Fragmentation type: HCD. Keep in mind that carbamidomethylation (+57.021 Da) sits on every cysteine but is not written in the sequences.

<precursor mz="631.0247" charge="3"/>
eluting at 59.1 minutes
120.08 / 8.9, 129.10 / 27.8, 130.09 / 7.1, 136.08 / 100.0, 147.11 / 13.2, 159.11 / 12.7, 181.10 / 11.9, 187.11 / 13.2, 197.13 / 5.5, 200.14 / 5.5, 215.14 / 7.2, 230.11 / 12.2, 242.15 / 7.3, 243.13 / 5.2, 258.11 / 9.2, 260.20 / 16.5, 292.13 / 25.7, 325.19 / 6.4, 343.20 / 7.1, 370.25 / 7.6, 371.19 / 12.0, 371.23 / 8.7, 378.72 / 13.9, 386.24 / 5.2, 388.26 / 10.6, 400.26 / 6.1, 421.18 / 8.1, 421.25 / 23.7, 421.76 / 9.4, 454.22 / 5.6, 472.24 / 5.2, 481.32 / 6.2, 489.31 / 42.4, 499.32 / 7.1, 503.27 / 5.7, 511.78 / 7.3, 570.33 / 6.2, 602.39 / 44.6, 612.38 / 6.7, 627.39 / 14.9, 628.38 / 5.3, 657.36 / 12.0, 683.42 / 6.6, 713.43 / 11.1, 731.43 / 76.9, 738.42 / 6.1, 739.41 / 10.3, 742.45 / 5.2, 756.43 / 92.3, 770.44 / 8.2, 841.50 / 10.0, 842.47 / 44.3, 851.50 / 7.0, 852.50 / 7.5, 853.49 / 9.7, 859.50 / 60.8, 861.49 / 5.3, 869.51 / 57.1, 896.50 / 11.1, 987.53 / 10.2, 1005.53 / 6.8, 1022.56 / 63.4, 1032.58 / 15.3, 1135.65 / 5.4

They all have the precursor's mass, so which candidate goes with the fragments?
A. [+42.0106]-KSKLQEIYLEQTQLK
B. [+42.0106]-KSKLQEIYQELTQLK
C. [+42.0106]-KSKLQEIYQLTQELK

Choice B, [+42.0106]-KSKLQEIYQELTQLK. Count the b and y ions that match: 15 for A, 17 for B and 14 for C.

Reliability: high, 95%
Peak identities: {"y1-H2O": 129.10, "y1-NH3": 130.09, "immonium Y": 136.08, "y1": 147.11, "int LT-H2O": 197.13, "int LT": 215.14, "int TQ": 230.11, "int LQ": 242.15, "int EI": 243.13, "int QE": 258.11, "y2": 260.20, "int YQ": 292.13, "int LTQ-H2O": 325.19, "int LTQ": 343.20, "y3-H2O": 370.25, "y3-NH3": 371.23, "b6(2+)": 378.72, "b3": 386.24, "y3": 388.26, "int YQE": 421.18, "int QELT": 472.24, "b4-H2O": 481.32, "y4": 489.31, "b4": 499.32, "y8-NH3(2+)": 503.27, "y8(2+)": 511.78, "y5": 602.39, "b5": 627.39, "y6-H2O": 713.43, "y6": 731.43, "b6-H2O": 738.42, "b6-NH3": 739.41, "b6": 756.43, "y7-NH3": 842.47, "b7-H2O": 851.50, "b7-NH3": 852.50, "y7": 859.50, "b7": 869.51, "y8-NH3": 1005.53, "y8": 1022.56, "b8": 1032.58, "y9": 1135.65}